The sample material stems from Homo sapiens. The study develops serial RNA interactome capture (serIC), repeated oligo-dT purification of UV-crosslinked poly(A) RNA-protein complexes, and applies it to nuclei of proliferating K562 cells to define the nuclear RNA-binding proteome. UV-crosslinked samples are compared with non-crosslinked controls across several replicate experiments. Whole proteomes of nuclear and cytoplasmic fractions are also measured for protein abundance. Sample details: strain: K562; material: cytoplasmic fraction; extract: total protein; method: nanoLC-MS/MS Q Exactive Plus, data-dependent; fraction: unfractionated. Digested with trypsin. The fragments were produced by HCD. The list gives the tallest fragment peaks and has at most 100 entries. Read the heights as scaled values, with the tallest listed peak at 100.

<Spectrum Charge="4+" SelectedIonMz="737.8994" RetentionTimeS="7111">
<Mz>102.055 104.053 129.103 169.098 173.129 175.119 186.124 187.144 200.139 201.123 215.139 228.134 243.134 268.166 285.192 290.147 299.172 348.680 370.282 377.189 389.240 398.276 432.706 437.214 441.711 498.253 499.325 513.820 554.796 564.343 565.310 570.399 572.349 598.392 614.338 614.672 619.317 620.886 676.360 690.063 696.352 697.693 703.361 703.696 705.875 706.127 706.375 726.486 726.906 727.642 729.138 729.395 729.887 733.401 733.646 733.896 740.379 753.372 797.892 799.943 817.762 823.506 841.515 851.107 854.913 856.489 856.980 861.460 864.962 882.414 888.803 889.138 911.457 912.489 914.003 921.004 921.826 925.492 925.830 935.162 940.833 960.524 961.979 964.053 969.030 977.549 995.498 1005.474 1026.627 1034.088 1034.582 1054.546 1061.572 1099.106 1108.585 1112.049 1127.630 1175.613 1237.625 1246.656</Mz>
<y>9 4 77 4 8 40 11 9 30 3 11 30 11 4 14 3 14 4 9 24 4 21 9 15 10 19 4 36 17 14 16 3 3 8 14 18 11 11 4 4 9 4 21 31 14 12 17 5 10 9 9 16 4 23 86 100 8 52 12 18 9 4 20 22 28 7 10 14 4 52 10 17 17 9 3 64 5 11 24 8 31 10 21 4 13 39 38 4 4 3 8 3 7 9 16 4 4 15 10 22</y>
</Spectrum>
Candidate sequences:
- KGVITVKDGKTLNDELEIIEGMKFDR	near certain
Calculated monoisotopic mass: 2947.5689 Da; Error: -0.1 ppm; Matched intensity: 83%; From protein: 60 kDa heat shock protein, mitochondrial (HSPD1, P10809); Residues: 196-221; Species: Homo sapiens
Matched peaks: 733.896 prec-NH3^4 isotope; 733.646 prec-NH3^4; 921.004 b17^2; 753.372 y6; 882.414 y7; 175.119 y1; 977.549 b18^2; 995.498 y8; 513.820 b10^2; 940.833 y25^3; 703.696 y18^3 isotope; 228.134 LN internal; 200.139 LN-CO internal; 854.913 y14^2; 377.189 y6^2; 925.830 b25^3 isotope; 733.401 prec-H2O^4; 851.107 y22^3; 398.276 b4; 961.979 y16^2; 703.361 y18^3; 841.515 b8; 498.253 y8^2; 799.943 b15^2; 614.672 b17^3 isotope; 889.138 y23^3 isotope; 911.457 y15^2; 554.796 y9^2; 706.375 y25^4 2nd isotope; 565.310 y4; 1108.585 y9; 437.214 y3; 614.338 b17^3; 705.875 y25^4; 564.343 b11^2; 285.192 b3; 969.030 b18-NH3^2; 797.892 y13^2; 706.127 y25^4 isotope; 925.492 b25^3; 620.886 b12^2; 243.134 EL internal; 215.139 IT internal; 186.124 b2; 619.317 y10^2; 1237.625 y10; 726.906 b14-NH3^2; 441.711 y7^2; 888.803 y23^3; 696.352 y5; 370.282 a4; 432.706 y7-H2O^2; 102.055 imm(E); 187.144 IT-CO internal; 912.489 b17-NH3^2; 598.392 b6; 173.129 TV-CO internal; 740.379 y12^2; 856.489 b16^2; 921.826 y24^3; 726.486 b7; 169.098 b2-NH3; 823.506 b8-H2O; 1112.049 y19^2; 104.053 imm(M); 268.166 b3-NH3; 348.680 y5^2; 1026.627 b10; 499.325 b5; 290.147 y2; 1054.546 y18^2; 201.123 TV internal; 1034.088 b19^2; 570.399 a6